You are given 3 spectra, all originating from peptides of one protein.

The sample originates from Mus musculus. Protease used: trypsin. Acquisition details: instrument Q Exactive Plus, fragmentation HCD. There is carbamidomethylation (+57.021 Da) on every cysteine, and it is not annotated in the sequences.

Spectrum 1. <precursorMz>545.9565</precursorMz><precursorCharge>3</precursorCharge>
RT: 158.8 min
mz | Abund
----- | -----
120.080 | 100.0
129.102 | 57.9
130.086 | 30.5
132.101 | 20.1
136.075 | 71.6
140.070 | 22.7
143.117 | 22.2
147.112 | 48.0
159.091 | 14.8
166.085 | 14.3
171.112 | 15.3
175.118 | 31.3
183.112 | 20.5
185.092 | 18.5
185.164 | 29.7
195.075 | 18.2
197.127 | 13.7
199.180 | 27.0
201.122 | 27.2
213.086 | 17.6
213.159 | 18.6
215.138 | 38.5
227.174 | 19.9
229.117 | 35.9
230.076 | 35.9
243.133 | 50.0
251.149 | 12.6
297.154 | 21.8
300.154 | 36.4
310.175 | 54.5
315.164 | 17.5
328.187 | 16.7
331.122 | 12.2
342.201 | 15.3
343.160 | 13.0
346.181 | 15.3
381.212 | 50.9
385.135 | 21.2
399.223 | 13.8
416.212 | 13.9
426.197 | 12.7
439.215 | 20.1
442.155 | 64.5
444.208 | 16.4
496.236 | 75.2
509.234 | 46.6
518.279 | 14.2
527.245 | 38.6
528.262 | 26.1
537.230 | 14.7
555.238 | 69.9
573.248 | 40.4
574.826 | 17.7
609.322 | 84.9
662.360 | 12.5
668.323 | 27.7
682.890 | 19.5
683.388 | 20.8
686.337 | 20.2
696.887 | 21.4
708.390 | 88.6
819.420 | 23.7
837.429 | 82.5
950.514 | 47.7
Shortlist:
  ETGDGIILEVLDAYK, 99%
Marked peaks: 147.11: y1; 310.18: y2; 381.21: y3; 496.24: y4; 609.32: y5; 708.39: y6; 837.43: y7; 950.51: y8; 573.25: b6; 686.34: b7; 129.10: y1-H2O; 130.09: y1-NH3; 346.18: y6-NH3²⁺; 819.42: y7-H2O; 213.09: b2-H2O; 385.14: b4-H2O; 442.16: b5-H2O; 555.24: b6-H2O; 668.32: b7-H2O; 143.12: internal GI-CO; 171.11: internal GI; 185.16: internal VL-CO; 199.18: internal II-CO; 201.12: internal EV-CO; 213.16: internal VL; 215.14: internal LE-CO; 227.17: internal II; 229.12: internal EV; 230.08: internal GDG; 243.13: internal LE; 300.15: internal LDA; 328.19: internal VLD; 331.12: internal TGDG; 342.20: internal LEV; 343.16: internal GDGI; 399.22: internal DGII; 136.08: immonium Y

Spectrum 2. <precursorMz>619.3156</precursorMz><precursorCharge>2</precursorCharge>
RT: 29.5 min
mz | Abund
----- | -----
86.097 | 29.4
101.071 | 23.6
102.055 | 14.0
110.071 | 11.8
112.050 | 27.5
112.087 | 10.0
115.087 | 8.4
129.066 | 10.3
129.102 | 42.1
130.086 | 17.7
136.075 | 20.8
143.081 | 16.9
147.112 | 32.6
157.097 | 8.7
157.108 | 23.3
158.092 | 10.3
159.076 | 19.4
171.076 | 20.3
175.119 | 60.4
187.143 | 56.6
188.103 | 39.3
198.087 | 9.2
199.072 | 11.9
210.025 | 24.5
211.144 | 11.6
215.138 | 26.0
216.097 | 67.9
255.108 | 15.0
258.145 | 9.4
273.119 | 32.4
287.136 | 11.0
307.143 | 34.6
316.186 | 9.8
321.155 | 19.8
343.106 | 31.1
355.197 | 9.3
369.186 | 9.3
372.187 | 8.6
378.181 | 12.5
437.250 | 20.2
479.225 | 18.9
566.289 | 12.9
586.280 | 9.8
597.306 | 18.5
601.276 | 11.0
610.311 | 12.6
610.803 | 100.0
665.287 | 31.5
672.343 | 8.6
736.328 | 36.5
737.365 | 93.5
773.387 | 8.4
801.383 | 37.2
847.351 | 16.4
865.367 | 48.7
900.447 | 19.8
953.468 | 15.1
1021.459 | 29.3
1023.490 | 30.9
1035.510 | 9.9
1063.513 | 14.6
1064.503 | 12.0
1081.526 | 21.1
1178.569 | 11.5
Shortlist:
  RQTTANEVYR, 99%
Marked peaks: 175.12: y1; 437.25: y3; 566.29: y4; 953.47: y8; 1081.53: y9; 672.34: b6; 801.38: b7; 900.45: b8; 1063.51: b9; 157.11: y1-H2O; 158.09: y1-NH3; 321.16: y2-NH3; 1064.50: y9-NH3; 369.19: b3-NH3; 773.39: a7; 610.31: parent-H2O²⁺; 610.80: parent-NH3²⁺; 287.14: internal TAN; 101.07: immonium Q; 102.06: immonium E; 112.09: immonium R-NH3; 136.08: immonium Y

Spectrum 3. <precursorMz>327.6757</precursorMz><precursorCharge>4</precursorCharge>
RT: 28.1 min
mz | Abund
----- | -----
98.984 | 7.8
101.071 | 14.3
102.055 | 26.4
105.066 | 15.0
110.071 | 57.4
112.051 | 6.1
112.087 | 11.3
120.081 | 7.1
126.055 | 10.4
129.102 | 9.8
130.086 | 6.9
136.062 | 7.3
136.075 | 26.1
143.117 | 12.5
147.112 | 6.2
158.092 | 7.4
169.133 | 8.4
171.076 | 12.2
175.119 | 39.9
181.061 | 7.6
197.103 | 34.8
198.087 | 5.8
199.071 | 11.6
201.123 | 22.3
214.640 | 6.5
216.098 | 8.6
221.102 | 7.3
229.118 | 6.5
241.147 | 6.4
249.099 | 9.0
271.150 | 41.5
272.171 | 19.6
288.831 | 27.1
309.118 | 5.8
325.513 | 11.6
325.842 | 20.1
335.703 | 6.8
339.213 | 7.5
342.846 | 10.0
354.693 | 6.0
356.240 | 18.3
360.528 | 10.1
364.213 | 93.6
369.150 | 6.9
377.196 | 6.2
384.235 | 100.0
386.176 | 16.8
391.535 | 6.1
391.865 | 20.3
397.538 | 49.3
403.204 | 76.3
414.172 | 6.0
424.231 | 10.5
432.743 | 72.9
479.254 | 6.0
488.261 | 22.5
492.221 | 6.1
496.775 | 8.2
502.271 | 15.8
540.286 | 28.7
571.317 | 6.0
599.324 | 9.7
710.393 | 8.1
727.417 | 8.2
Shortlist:
  VESQHGIERPR, 99%
Marked peaks: 175.12: y1; 272.17: y2; 214.64: y3²⁺; 335.70: y5²⁺; 727.42: y6; 364.21: y6²⁺; 432.74: y7²⁺; 288.83: y7³⁺; 496.78: y8²⁺; 540.29: y9²⁺; 360.53: y9³⁺; 229.12: b2; 158.09: y1-NH3; 710.39: y6-NH3; 424.23: y7-NH3²⁺; 488.26: y8-NH3²⁺; 201.12: a2; 101.07: immonium Q; 102.06: immonium E; 110.07: immonium H; 112.09: immonium R-NH3

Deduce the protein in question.
Protein piccolo (Pclo, Q9QYX7).